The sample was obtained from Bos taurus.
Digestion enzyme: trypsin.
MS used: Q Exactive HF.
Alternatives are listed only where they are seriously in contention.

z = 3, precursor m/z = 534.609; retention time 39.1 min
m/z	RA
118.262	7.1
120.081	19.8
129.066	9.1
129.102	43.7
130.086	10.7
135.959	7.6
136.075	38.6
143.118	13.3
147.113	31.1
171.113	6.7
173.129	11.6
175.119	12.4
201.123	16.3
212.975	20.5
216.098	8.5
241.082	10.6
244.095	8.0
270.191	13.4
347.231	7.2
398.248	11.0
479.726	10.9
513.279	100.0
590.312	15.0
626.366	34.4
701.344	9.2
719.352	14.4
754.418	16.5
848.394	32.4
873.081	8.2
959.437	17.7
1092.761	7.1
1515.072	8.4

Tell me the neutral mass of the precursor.
1600.805 Da, i.e. (m/z − 1.00728) × 3.

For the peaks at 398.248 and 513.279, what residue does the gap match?
gap=115.031; residue=aspartate (D); residue mass=115.027

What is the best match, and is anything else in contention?
RLQDLQEENESLK (99%)

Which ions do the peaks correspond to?
y(1)-H2O (129.102); y(1)-NH3 (130.086); y(1) (147.113); int. SL-CO (173.129); int. SL (201.123); b(2) (270.191); y(3) (347.231); b(3) (398.248); y(8)-H2O++ (479.726); b(4) (513.279); y(5) (590.312); b(5) (626.366); y(6)-H2O (701.344); y(6) (719.352); b(6) (754.418); y(7) (848.394); y(8)-NH3 (959.437)

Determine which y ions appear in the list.
y1, y3, y5, y6 and y7.

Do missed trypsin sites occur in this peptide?
n = 1; after R1.

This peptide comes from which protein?
Kinectin 1 (KTN1, A0AAA9SFW6), residues 896 to 908.